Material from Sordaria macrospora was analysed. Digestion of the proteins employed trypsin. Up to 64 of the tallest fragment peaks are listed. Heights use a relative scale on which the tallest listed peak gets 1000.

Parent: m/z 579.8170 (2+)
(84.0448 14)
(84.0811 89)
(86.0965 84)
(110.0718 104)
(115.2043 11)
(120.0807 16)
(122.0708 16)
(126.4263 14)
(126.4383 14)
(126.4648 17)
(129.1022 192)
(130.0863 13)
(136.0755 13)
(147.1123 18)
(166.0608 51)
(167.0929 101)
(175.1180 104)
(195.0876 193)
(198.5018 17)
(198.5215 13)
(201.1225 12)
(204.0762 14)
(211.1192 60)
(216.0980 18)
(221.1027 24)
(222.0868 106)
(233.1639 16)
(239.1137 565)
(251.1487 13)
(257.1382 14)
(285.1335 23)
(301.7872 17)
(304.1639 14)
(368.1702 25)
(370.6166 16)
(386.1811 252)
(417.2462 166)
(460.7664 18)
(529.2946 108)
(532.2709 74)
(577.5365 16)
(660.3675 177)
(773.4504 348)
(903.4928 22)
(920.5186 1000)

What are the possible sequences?
THFIKDLER [confident]

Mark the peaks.
84.0448: Imm-E-H2O
84.0811: Imm-K-NH3
86.0965: Imm-L/I
110.0718: Imm-H
120.0807: Imm-F
175.1180: y1
211.1192: a2
221.1027: b2-H2O
239.1137: b2
257.1382: internal HF-CO
285.1335: internal HF
304.1639: y2
368.1702: b3-H2O
386.1811: b3
417.2462: y3
460.7664: y7++
529.2946: y8++
532.2709: y4
660.3675: y5
773.4504: y6
903.4928: y7-NH3
920.5186: y7

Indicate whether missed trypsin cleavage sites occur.
1 left uncut: after K5.

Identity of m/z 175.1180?
Peak m/z 175.1180 -> y1: the last residue (R), charge 1+.

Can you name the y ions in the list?
y1, y2, y3, y4, y5, y6, y7 and y8.